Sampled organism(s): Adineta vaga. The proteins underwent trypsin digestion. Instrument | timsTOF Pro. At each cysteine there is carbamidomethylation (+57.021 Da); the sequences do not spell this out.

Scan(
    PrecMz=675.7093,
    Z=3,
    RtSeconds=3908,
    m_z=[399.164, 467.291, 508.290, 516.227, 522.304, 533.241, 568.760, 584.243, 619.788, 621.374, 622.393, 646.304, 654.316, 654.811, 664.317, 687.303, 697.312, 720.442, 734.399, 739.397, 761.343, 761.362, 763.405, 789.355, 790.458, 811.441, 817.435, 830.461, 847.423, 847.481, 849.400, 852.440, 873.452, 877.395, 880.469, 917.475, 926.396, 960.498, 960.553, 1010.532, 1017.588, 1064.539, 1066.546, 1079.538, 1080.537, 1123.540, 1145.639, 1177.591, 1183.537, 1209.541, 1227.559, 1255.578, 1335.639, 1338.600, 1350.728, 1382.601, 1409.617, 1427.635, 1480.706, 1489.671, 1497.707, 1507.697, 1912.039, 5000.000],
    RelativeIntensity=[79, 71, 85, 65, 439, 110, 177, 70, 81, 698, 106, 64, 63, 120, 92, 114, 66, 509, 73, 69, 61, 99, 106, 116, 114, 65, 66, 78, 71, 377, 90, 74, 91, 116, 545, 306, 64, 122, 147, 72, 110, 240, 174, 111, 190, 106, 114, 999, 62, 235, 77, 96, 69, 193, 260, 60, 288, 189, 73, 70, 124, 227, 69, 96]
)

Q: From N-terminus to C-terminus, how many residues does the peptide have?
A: Residues: 19.

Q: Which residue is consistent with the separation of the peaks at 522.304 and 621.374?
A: Between the peaks lies a gap of 99.070, matching valine (V), for which the residue mass is 99.068.

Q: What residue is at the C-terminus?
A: Arginine [R].

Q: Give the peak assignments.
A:
522.304 → y4
621.374 → y5 +V
720.442 → y6 +V
880.469 → y7 +C
1912.039 → y18
790.458 → b7
847.481 → b8 +G
1017.588 → b10 +LG
1145.639 → b12 +GA
830.461 → b8-NH3

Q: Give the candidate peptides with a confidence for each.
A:
- IALQHNLGLGGACVVAIYR [99%]

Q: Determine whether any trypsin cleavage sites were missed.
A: No missed sites.

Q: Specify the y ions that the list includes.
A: y4, y5, y6, y7 and y18.

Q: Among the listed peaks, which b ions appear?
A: b7, b8, b10 and b12.